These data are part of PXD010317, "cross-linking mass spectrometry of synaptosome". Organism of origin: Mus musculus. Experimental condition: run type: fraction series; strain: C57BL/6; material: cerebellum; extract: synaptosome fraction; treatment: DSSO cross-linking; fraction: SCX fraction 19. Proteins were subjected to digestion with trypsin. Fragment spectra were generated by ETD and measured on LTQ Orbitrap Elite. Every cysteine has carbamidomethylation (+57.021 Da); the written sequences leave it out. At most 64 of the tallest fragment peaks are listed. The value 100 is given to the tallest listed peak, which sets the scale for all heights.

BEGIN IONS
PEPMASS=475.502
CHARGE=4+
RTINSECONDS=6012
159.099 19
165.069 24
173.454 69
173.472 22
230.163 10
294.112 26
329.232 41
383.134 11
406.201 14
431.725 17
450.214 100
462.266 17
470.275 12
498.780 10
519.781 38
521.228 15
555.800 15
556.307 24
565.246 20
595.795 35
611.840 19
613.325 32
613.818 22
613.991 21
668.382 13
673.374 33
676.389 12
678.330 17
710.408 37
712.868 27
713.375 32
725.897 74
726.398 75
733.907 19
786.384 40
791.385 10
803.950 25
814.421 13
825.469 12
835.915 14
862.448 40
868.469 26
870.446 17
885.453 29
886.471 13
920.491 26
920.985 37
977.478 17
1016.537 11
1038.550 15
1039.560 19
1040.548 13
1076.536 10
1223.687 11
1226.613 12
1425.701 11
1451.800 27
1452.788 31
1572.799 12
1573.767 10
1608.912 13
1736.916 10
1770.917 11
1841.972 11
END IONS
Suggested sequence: M[Oxidation]ERDILADVNHPFVVK
Posterior probability: 99%
Elemental formula: C84H135N23O25S | Calculated monoisotopic mass: 1897.9720 Da | Bond coverage: 12 of 15 | From protein: Ribosomal protein S6 kinase alpha-1 (Rps6ka1, P18653) | Neutral mass: 1897.979 Da | Order not fixed by the main ion series: L6-A7, H11-F13
Peak identities: 165.07 -> c1, 230.16 -> z2, 294.11 -> c2, 329.23 -> z3, 431.73 -> c7++, 450.21 -> c3, 462.27 -> z8++, 519.78 -> z9++, 565.25 -> c4, 595.80 -> c10++, 611.84 -> z11++, 668.38 -> z12++, 678.33 -> c5, 710.41 -> z6, 725.90 -> z13++, 726.40 -> z13++ M+1, 786.38 -> c13++, 803.95 -> z14++, 825.47 -> z7+H, 835.92 -> c14++, 862.45 -> c7, 868.47 -> z15++, 885.45 -> c15++, 977.48 -> c8, 1038.55 -> z9, 1039.56 -> z9+H, 1076.54 -> c9, 1223.69 -> z11+H, 1451.80 -> z13+H